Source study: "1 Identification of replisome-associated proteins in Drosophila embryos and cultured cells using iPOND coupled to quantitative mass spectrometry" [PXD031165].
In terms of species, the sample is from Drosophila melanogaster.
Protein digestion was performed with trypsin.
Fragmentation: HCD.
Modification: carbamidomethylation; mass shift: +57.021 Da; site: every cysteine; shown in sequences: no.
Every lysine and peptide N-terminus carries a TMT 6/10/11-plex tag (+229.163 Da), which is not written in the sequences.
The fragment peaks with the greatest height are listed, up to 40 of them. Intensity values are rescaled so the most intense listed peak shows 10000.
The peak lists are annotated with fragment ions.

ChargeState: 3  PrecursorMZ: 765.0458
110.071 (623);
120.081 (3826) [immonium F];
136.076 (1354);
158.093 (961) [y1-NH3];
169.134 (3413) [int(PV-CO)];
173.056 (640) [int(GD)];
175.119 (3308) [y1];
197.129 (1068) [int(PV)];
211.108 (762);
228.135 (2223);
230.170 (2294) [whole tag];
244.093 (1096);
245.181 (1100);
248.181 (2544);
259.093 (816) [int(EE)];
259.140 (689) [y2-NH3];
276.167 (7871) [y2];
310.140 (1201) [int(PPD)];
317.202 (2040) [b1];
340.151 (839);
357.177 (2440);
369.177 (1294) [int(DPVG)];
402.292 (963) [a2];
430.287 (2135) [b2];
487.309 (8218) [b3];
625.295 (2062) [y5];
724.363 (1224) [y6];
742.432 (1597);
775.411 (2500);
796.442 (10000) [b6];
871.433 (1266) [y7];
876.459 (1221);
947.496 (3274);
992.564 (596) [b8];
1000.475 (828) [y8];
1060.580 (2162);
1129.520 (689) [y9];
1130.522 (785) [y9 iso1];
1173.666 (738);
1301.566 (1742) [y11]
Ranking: {"SIGPPDPVGDEEFVSFDTR": "99%"}
Formula: C99[13C]4H154N23[15N]O35; Matched intensity: 71%; Cleavages seen: 12 of 18; Observed mass: 2292.116 Da